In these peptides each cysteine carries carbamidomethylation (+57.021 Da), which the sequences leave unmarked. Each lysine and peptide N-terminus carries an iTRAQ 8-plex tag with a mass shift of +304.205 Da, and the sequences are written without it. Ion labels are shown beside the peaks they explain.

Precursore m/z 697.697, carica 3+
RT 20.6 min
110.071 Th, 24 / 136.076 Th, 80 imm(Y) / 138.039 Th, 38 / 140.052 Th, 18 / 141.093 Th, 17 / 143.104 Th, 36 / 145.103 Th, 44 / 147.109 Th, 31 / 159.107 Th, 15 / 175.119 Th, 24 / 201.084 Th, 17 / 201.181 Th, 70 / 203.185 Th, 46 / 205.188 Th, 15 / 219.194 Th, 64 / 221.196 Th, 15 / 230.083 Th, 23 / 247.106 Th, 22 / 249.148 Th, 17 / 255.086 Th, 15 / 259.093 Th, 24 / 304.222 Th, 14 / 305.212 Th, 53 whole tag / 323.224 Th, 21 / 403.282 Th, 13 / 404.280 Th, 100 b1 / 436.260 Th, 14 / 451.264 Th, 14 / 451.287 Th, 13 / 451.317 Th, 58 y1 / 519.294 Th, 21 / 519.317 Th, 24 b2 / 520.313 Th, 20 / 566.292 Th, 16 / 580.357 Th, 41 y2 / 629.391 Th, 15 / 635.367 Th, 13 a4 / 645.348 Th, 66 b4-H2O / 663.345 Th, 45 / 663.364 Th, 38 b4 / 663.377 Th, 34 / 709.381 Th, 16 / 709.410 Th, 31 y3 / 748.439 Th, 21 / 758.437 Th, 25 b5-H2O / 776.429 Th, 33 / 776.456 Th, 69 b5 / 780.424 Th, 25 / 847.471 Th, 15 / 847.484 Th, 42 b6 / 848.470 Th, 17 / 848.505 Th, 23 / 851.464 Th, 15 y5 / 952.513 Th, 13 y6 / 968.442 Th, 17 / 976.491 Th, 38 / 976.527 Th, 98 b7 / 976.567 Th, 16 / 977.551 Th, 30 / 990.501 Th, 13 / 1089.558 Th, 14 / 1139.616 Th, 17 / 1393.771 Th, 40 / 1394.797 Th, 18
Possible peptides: {"VN(deam)GSLAEYTAAEEK": 0.98}
Formula: C77[13C]14H147N21[15N]2O32
Calculated mass: 2090.0993 Da
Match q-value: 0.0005
Precursor neutral mass: 2090.069 Da
Order not fixed by the main ion series: G3-S4

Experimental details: Material from Arachis hypogaea was analysed. Sample conditions: run type: fraction series; material: shell; extract: high-pH reversed-phase peptide fraction; itraq channels: mixed treatment conditions. Peptides were produced with trypsin as the protease. Instrument | TripleTOF 5600.